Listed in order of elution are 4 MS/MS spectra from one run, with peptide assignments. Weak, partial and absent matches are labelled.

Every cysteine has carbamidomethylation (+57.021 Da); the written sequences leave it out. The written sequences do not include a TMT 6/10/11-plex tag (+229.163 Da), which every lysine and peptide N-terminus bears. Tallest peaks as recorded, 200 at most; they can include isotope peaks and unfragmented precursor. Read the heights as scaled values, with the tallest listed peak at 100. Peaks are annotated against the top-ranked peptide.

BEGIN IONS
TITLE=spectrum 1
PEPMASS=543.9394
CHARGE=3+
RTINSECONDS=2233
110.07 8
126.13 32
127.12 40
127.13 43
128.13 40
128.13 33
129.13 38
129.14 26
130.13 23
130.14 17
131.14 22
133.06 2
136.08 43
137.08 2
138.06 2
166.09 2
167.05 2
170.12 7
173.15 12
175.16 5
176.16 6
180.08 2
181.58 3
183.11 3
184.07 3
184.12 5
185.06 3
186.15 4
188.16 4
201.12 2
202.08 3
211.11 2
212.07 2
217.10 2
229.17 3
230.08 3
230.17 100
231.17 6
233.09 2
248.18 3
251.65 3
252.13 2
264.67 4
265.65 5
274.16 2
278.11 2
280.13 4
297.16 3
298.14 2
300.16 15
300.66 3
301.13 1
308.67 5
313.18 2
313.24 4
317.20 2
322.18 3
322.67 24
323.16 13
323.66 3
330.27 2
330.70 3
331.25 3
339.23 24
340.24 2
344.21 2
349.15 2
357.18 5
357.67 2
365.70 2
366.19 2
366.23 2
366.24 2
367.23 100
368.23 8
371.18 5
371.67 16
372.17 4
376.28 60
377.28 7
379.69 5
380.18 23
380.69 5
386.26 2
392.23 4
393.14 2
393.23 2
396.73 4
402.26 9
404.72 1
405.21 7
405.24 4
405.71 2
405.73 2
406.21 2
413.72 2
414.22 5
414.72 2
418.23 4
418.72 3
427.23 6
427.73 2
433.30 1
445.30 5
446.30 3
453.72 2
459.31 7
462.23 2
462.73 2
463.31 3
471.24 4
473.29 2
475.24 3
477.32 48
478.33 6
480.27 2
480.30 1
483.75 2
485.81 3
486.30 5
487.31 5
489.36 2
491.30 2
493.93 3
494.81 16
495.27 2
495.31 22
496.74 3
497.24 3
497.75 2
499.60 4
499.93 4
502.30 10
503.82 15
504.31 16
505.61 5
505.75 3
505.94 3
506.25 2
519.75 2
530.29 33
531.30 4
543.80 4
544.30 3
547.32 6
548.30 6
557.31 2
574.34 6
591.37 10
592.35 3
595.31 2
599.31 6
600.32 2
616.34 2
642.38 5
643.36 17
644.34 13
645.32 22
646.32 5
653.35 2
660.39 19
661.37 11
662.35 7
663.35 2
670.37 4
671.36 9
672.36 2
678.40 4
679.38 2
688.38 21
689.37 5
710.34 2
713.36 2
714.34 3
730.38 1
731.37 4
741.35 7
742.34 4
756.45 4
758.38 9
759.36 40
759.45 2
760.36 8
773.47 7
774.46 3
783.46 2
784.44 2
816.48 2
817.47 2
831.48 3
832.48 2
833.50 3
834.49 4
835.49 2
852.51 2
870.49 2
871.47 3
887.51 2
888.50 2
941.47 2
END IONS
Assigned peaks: 376.28 y1 | 477.32 y2 | 591.37 y3 | 367.23 b1 | 184.12 b1^2 | 530.29 b2 | 265.65 b2^2 | 644.34 b3 | 322.67 b3^2 | 759.36 b4 | 380.18 b4^2 | 459.31 y2-H2O | 574.34 y3-NH3 | 660.39 y4-H3PO4 | 330.70 y4-H3PO4^2 | 773.47 y5-H3PO4 | 888.50 y6-H3PO4 | 741.35 b4-H2O | 742.34 b4-NH3 | 371.18 b4-H2O^2 | 371.67 b4-NH3^2 | 427.73 b5-H2O^2 | 941.47 b6-H3PO4 | 471.24 b6-H3PO4^2 | 339.23 a1 | 502.30 a2 | 616.34 a3 | 731.37 a4 | 202.08 int(NN[+0.9840]-CO) | 230.08 int(NN[+0.9840]) | 278.11 int(YN) | 393.14 int(YNN[+0.9840]) | 110.07 imm H | 136.08 imm Y | 230.17 tag ion | 126.13 reporter | 127.12 reporter | 127.13 reporter | 128.13 reporter | 128.13 reporter | 129.13 reporter | 129.14 reporter | 130.13 reporter | 130.14 reporter | 131.14 reporter | 137.08 imm Y M+1 | 231.17 tag ion M+1 | 340.24 a1 M+1 | 368.23 b1 M+1 | 372.17 b4-NH3^2 M+1 | 377.28 y1 M+1 | 380.69 b4^2 M+1 | 478.33 y2 M+1 | 531.30 b2 M+1 | 760.36 b4 M+1
Sequences that fit:
- HYNN[+0.9840]IS[+79.9663]NTK (0.60)
- HYN[+0.9840]NIS[+79.9663]NTK (0.25)
Source protein: Pv-fam-g protein (PF3D7_1455300, Q8IKS5)
Organism: Plasmodium falciparum

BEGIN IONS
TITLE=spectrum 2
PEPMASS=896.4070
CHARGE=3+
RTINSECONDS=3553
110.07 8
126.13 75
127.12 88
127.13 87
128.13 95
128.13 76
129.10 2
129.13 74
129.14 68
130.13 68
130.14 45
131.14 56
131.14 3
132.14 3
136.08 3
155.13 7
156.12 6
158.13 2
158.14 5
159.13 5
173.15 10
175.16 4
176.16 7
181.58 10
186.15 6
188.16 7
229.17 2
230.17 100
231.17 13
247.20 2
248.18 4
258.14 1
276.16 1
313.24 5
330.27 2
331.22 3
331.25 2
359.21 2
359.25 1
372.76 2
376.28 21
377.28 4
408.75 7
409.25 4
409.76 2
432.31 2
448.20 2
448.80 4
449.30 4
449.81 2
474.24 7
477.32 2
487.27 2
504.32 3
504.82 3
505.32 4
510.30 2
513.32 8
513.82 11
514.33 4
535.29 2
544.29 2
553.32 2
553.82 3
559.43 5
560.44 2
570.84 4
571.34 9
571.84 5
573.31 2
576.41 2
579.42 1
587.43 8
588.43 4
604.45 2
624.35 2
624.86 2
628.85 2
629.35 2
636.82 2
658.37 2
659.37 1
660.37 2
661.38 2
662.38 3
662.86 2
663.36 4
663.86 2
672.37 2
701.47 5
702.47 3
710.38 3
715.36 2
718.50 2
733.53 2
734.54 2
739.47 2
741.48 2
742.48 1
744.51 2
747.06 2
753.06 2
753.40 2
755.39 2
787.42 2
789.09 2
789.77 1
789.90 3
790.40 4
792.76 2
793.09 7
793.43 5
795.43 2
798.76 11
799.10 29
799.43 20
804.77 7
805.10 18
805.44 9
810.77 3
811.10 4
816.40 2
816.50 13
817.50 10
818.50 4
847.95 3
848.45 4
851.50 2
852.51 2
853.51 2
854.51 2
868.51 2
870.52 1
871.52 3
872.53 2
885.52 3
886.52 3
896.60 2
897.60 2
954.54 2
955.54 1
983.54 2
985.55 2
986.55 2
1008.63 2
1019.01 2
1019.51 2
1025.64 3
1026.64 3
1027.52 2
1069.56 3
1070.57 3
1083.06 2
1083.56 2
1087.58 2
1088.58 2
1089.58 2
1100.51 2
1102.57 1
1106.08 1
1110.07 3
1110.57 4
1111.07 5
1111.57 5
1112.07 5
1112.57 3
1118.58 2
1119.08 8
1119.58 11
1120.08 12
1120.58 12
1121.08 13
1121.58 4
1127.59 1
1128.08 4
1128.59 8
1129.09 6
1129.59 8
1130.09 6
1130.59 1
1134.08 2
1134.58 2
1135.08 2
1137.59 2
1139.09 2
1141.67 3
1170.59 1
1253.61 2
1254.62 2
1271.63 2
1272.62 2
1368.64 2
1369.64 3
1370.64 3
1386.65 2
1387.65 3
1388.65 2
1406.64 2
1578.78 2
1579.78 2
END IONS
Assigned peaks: 376.28 y1 | 733.53 y2 | 448.80 y3^2 | 1025.64 y4 | 513.32 y4^2 | 570.84 y5^2 | 587.43 b1 | 701.47 b2 | 816.50 b3 | 408.75 b3^2 | 359.25 y1-NH3 | 504.32 y4-H2O^2 | 662.86 y7-H3PO4^2 | 885.52 b4-H3PO4 | 559.43 a1 | 136.08 imm Y | 230.17 tag ion | 126.13 reporter | 127.12 reporter | 127.13 reporter | 128.13 reporter | 128.13 reporter | 129.13 reporter | 129.14 reporter | 130.13 reporter | 130.14 reporter | 131.14 reporter | 131.14 reporter | 132.14 reporter M+1 | 231.17 tag ion M+1 | 377.28 y1 M+1 | 409.25 b3^2 M+1 | 409.76 b3^2 M+2 | 449.30 y3^2 M+1 | 449.81 y3^2 M+2 | 504.82 y4-H2O^2 M+1 | 505.32 y4-H2O^2 M+2 | 560.44 a1 M+1 | 588.43 b1 M+1 | 702.47 b2 M+1 | 734.54 y2 M+1 | 817.50 b3 M+1 | 818.50 b3 M+2 | 886.52 b4-H3PO4 M+1 | 1026.64 y4 M+1
Sequences that fit:
- KNDS[+79.9663]S[+79.9663]DS[+79.9663]DDEYKK (0.95)
Modifications: phosphorylation on S4, phosphorylation on S5 and phosphorylation on S7
Molecular formula: C93[13C]16H178N21[15N]4O46P3
Explained intensity: 64%
Source protein: RING zinc finger protein, putative (PF3D7_0728600, Q8IBH2)
Organism: Plasmodium falciparum
Order taken from the database: S4-D8

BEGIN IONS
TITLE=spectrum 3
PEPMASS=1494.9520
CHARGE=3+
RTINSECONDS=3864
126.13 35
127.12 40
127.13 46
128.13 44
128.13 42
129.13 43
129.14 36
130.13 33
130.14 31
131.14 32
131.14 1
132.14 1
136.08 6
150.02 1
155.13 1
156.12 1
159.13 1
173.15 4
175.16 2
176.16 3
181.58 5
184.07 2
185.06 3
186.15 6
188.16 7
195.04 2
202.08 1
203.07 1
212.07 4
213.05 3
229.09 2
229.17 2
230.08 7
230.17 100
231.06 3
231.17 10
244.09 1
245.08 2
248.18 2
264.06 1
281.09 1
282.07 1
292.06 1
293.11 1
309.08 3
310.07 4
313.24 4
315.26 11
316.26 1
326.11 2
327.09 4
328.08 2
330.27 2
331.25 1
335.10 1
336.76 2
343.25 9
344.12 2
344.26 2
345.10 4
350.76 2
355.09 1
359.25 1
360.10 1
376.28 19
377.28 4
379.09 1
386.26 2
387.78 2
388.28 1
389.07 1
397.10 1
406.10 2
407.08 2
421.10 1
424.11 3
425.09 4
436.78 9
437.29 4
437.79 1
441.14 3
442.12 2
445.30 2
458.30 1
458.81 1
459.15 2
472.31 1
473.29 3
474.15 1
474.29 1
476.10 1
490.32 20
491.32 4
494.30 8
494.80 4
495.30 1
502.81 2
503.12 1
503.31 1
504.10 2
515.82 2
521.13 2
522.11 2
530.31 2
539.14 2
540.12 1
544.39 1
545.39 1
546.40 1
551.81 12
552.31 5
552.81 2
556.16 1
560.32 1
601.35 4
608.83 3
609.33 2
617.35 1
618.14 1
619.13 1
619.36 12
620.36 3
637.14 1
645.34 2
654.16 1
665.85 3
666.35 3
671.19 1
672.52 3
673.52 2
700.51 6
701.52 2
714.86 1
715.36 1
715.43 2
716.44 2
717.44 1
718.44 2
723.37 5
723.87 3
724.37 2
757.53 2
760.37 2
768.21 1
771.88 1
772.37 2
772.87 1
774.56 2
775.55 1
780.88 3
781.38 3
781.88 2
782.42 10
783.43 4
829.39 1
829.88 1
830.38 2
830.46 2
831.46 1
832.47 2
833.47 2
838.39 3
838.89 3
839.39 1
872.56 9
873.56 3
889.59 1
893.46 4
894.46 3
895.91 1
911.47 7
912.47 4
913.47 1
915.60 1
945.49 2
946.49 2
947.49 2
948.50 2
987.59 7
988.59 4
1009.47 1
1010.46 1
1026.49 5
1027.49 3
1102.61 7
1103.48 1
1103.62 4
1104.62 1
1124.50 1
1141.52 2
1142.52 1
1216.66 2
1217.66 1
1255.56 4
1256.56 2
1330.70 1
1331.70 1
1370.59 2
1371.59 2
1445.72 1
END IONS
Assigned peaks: 376.28 y1 | 490.32 y2 | 619.36 y3 | 782.42 y4 | 911.47 y5 | 1026.49 y6 | 1141.52 y7 | 1255.56 y8 | 1370.59 y9 | 343.25 b1 | 700.51 b2 | 350.76 b2^2 | 757.53 b3 | 872.56 b4 | 436.78 b4^2 | 987.59 b5 | 494.30 b5^2 | 1102.61 b6 | 551.81 b6^2 | 1216.66 b7 | 608.83 b7^2 | 1330.70 b8 | 665.85 b8^2 | 1445.72 b9 | 723.37 b9^2 | 780.88 b10^2 | 838.39 b11^2 | 359.25 y1-NH3 | 472.31 y2-H2O | 473.29 y2-NH3 | 601.35 y3-H2O | 893.46 y5-H2O | 1009.47 y6-NH3 | 714.86 b9-NH3^2 | 771.88 b10-H2O^2 | 772.37 b10-NH3^2 | 829.39 b11-H2O^2 | 829.88 b11-NH3^2 | 315.26 a1 | 672.52 a2 | 202.08 int(DN-CO) | 203.07 int(DD-CO) | 229.09 int(NN) | 230.08 int(DN) | 231.06 int(DD) | 244.09 int(EN) | 245.08 int(DE) | 293.11 int(EY) | 344.12 int(DNN) | 345.10 int(DDN) | 360.10 int(DDE) | 459.15 int(DDNN) | 474.15 int(NDDE) | 530.31 int(KGD) | 645.34 int(KGDD) | 136.08 imm Y | 230.17 tag ion | 126.13 reporter | 127.12 reporter | 127.13 reporter | 128.13 reporter | 128.13 reporter | 129.13 reporter | 129.14 reporter | 130.13 reporter | 130.14 reporter | 131.14 reporter | 131.14 reporter | 132.14 reporter M+1 | 231.17 tag ion M+1 | 316.26 a1 M+1 | 344.26 b1 M+1 | 377.28 y1 M+1 | 437.29 b4^2 M+1 | 437.79 b4^2 M+2 | 474.29 y2-NH3 M+1 | 491.32 y2 M+1 | 494.80 b5^2 M+1 | 495.30 b5^2 M+2 | 552.31 b6^2 M+1 | 552.81 b6^2 M+2 | 609.33 b7^2 M+1 | 620.36 y3 M+1 | 666.35 b8^2 M+1 | 673.52 a2 M+1 | 701.52 b2 M+1 | 715.36 b9-NH3^2 M+1 | 723.87 b9^2 M+1 | 724.37 b9^2 M+2 | 772.87 b10-NH3^2 M+1 | 781.38 b10^2 M+1 | 781.88 b10^2 M+2 | 783.43 y4 M+1 | 830.38 b11-NH3^2 M+1 | 838.89 b11^2 M+1 | 839.39 b11^2 M+2 | 873.56 b4 M+1 | 894.46 y5-H2O M+1 | 912.47 y5 M+1 | 913.47 y5 M+2 | 988.59 b5 M+1 | 1027.49 y6 M+1 | 1103.62 b6 M+1 | 1104.62 b6 M+2 | 1142.52 y7 M+1 | 1217.66 b7 M+1 | 1256.56 y8 M+1 | 1331.70 b8 M+1 | 1371.59 y9 M+1
Sequences that fit:
- IKGDDDNNDDDNNDNDNNDDENYDNDDEYENK as its M+1 isotope (0.85)
Modifications: only the fixed ones
Molecular formula: C169[13C]12H264N47[15N]3O83
Explained intensity: 83%
Source protein: Transcription elongation factor SPT6, putative (PF3D7_1406200, Q8IM32)
Organism: Plasmodium falciparum
Order taken from the database: N12-Y23

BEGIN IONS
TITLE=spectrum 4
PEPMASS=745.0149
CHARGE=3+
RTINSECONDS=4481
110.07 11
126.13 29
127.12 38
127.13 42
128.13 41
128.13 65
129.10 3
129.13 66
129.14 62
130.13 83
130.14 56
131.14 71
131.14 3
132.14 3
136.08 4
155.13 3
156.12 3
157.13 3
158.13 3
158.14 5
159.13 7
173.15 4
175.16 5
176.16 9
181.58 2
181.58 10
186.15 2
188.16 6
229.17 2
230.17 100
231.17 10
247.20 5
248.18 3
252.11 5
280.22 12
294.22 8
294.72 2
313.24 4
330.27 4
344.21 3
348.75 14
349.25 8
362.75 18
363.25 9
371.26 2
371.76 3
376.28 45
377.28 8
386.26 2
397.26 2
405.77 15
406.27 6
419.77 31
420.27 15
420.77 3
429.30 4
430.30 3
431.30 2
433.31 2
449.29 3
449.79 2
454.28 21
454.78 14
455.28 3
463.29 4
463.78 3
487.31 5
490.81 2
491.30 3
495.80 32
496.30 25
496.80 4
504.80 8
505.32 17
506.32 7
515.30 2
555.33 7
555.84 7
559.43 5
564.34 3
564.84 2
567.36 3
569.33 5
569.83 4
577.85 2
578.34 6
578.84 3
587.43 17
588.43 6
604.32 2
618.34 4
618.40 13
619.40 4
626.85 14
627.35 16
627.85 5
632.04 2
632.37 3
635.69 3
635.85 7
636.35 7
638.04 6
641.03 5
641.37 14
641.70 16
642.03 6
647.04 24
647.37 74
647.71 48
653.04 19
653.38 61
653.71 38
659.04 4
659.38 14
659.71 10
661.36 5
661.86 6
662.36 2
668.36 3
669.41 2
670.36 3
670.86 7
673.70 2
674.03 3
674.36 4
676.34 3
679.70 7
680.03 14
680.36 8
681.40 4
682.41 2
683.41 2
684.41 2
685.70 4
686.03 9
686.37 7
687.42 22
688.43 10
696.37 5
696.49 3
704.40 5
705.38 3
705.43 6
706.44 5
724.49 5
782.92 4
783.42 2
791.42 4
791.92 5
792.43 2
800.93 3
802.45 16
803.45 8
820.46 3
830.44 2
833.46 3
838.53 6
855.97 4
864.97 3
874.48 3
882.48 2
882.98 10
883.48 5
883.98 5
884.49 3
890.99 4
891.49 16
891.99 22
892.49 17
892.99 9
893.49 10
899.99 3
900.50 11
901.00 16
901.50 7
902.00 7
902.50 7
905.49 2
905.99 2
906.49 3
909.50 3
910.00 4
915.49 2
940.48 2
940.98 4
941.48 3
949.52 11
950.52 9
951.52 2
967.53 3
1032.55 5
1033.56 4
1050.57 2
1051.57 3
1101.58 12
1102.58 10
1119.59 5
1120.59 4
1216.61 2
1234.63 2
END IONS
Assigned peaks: -
Sequences that fit: not identified

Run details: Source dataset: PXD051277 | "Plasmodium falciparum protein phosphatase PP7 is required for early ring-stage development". Sample organism: Plasmodium falciparum 3D7. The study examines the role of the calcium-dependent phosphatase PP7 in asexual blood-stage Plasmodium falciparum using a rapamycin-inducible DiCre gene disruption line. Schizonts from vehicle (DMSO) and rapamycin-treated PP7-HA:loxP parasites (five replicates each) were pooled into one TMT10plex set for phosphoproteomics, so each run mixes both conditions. Conditions of this sample: strain: 3D7 DiCre PP7-HA:loxP; material: schizonts (saponin-lysed parasite pellet); medium: RPMI 1640 with Albumax II in human erythrocytes; extract: SMOAC phosphopeptide enrichment, basic reversed-phase fractionation; tmt channels: vehicle (DMSO) vs rapamycin-induced PP7 disruption, 5 each; fraction: fraction 4. The proteins were cleaved with trypsin. Spectra were acquired by HCD fragmentation; the instrument was Orbitrap Eclipse.